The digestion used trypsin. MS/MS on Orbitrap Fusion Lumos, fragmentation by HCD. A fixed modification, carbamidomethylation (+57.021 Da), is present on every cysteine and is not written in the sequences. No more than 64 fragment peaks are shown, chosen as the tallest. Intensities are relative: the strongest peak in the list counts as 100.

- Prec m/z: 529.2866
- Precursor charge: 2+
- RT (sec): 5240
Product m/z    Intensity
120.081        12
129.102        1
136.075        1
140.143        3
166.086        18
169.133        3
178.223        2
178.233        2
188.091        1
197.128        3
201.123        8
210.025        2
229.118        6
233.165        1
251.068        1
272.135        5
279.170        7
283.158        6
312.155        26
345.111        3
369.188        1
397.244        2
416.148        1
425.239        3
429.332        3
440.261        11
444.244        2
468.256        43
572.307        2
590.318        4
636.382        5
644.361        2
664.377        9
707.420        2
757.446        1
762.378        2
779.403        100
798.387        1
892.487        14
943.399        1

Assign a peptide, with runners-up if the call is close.
RDPVPVDLF [99%]

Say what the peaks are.
- 120.081: imm F
- 166.086: y1
- 169.133: internal PV-CO
- 197.128: internal PV
- 201.123: internal DL-CO
- 229.118: internal DL
- 272.135: b2
- 279.170: y2
- 283.158: b5^2
- 312.155: internal DPV
- 369.188: b3
- 425.239: internal PVDL
- 440.261: a4
- 468.256: b4
- 572.307: y5-H2O
- 590.318: y5
- 636.382: a6
- 664.377: b6
- 762.378: b7-NH3
- 779.403: b7
- 892.487: b8

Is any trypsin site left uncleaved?
The peptide has 1, after R1.